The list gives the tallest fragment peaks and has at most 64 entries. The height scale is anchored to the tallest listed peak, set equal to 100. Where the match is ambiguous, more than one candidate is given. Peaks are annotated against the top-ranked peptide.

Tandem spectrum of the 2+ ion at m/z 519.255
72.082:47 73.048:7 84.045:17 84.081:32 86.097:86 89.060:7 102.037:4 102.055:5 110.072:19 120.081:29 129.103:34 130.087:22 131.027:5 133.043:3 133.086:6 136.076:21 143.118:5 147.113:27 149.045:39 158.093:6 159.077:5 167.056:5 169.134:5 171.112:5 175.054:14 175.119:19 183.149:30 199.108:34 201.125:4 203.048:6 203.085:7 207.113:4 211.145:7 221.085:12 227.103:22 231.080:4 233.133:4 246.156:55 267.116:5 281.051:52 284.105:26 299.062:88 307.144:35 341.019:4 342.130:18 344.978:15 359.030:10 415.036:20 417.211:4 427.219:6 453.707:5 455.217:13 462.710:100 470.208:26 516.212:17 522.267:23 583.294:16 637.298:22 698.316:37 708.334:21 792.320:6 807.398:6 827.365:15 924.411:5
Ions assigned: y1+ = 147.113, y2+ = 307.144, y3+ = 470.208, y4+ = 583.294, y5+ = 698.316, y6+ = 827.365, y7+ = 924.411, y7++ = 462.710, b2+ = 211.145, b4+ = 455.217, y1-H2O+ = 129.103, y1-NH3+ = 130.087, y7-H2O++ = 453.707, a2+ = 183.149, a4+ = 427.219, PED internal = 342.130, immonium E-H2O = 84.045, immonium K-NH3 = 84.081, immonium L/I = 86.097, immonium E = 102.055, immonium C(cam) = 133.043, immonium Y = 136.076
Ranking: {"LPEDIYC[Carbamidomethyl]K": "90%"}
Modifications: carbamidomethylation on C7; Molecular formula: C46H72N10O15S; Neutral mass: 1036.495 Da; Stretches of unproven order: none

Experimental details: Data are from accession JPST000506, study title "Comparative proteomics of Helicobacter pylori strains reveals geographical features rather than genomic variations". The sample: organism: Helicobacter pylori. Protein cleavage by trypsin.